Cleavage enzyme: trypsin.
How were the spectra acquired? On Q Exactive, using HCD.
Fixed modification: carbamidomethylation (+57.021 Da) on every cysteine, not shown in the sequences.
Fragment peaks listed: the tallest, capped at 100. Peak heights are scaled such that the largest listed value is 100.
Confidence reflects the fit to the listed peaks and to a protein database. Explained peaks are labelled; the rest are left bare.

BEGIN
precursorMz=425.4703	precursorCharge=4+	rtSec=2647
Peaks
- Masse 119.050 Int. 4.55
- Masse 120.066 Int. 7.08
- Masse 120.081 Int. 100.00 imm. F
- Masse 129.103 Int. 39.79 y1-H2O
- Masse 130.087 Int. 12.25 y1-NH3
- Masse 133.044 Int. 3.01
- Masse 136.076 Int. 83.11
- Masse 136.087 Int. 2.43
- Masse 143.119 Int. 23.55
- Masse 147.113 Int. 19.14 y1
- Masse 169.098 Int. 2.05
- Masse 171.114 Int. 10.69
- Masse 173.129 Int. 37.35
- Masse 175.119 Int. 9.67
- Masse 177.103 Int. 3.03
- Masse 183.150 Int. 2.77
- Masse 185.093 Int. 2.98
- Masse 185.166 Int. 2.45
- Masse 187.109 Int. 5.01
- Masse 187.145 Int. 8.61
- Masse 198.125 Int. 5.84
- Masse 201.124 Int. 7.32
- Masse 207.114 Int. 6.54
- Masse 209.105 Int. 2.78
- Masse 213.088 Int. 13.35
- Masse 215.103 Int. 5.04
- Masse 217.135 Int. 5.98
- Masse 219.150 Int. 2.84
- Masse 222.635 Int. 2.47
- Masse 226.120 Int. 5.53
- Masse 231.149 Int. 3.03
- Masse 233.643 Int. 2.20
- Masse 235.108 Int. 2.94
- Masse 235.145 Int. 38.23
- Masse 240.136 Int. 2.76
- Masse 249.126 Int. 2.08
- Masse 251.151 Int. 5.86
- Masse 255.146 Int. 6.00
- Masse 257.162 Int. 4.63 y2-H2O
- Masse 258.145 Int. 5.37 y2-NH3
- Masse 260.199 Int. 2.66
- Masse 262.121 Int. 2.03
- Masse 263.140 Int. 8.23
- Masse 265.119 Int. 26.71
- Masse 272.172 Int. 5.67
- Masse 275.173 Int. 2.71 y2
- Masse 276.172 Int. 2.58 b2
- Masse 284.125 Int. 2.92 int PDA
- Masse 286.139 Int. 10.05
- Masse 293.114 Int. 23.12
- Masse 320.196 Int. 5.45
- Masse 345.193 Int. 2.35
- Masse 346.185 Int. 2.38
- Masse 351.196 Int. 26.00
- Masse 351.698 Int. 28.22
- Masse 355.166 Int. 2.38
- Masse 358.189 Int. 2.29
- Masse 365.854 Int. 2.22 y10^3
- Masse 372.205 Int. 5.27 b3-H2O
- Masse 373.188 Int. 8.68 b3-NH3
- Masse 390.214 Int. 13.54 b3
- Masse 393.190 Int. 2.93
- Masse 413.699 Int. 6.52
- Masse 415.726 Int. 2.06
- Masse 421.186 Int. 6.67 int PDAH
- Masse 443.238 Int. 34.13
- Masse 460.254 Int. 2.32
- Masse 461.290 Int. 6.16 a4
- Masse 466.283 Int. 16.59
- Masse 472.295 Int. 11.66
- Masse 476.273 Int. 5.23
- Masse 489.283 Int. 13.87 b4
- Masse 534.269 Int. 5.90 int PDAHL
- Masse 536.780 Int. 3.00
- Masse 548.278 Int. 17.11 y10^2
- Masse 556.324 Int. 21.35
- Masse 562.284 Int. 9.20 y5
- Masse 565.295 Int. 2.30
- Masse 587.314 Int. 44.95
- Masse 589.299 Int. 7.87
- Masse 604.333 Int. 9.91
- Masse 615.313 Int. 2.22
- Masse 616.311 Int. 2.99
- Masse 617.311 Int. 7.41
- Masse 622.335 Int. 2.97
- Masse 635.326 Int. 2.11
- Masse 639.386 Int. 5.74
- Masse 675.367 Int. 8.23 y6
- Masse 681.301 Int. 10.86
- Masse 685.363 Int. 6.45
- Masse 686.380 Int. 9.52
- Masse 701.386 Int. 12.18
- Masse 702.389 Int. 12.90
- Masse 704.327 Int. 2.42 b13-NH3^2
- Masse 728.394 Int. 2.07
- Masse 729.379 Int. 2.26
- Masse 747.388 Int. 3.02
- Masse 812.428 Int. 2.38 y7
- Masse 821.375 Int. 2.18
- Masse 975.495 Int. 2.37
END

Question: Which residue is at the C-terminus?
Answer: Lysine (K).

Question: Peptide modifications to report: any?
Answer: No, there is none to report.

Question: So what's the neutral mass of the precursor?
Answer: The m/z less the proton mass (1.00728), all multiplied by 4, is 1697.852 Da.

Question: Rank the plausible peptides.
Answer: {"KFNVDPDAHLSAEQK": "high, 99%"}
Likely also present: YELPNGR, charge 2, m/z 424.72; its peaks: y1 175.119, b2 293.114, y3 346.185, y4 443.238, y5 556.324, y6 685.363